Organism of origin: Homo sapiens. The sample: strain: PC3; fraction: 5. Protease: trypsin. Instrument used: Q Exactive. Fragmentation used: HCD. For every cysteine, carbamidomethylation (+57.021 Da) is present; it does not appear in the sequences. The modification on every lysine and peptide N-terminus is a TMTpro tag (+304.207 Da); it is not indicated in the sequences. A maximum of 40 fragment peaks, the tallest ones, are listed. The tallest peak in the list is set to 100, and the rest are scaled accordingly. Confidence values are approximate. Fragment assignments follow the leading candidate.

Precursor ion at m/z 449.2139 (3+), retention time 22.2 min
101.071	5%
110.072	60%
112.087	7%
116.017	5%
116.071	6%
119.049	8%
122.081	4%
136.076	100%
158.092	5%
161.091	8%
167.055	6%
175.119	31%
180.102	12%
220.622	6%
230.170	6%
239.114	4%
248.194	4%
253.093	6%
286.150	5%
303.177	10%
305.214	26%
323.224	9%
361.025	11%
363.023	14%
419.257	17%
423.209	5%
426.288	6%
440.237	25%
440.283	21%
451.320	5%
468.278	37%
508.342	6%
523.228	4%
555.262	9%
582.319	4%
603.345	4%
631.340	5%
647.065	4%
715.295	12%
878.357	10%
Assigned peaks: 175.119 y1 +R, 303.177 y2 +Q, 440.237 y3 +H, 220.622 y3 2+, 555.262 y4 +D, 715.295 y5 +C, 878.357 y6 +Y, 468.278 b1 +Y, 631.340 b2 +Y, 158.092 y1-NH3, 286.150 y2-NH3, 423.209 y3-NH3, 440.283 a1, 603.345 a2, 253.093 int(DH), 101.071 imm Q, 110.072 imm H, 112.087 imm R-NH3, 136.076 imm Y, 305.214 intact tag
Possible sequences: {"YYCDHQR": "99%"}
Modifications: only the fixed ones; Monoisotopic mass: 1344.6206 Da; Precursor error: -0.5 ppm; Backbone bonds with an ion: 6 of 6; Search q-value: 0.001; Protein: R3H domain-containing protein 1 (R3HDM1, Q15032); Location: 856-862; Taxon: Homo sapiens; Observed mass: 1344.620 Da; Residues the ladder does not order: none